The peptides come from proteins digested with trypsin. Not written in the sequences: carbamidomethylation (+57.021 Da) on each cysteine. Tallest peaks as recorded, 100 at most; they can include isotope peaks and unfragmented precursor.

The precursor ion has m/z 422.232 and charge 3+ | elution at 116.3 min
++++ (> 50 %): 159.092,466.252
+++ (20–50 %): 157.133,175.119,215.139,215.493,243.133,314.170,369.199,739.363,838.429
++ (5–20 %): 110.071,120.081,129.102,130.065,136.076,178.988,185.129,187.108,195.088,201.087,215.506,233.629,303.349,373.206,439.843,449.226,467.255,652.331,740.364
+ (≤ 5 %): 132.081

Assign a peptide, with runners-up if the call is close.
1) LEAIVSWPGHR (99%)

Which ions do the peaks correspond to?
* 466.252 = y(4)
* 159.092 = imm W
* 157.133 = int. AI-CO
* 739.363 = y(6)
* 369.199 = y(3)
* 175.119 = y(1)
* 243.133 = b(2)
* 215.139 = a(2)
* 838.429 = y(7)
* 314.170 = b(3)
* 467.255 = y(4) 13C
* 233.629 = y(4)++
* 740.364 = y(6) 13C
* 185.129 = int. AI
* 201.087 = int. EA
* 110.071 = imm H
* 652.331 = y(5)
* 449.226 = y(4)-NH3
* 195.088 = int. GH
* 187.108 = int. VS

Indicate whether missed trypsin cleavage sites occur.
No, none.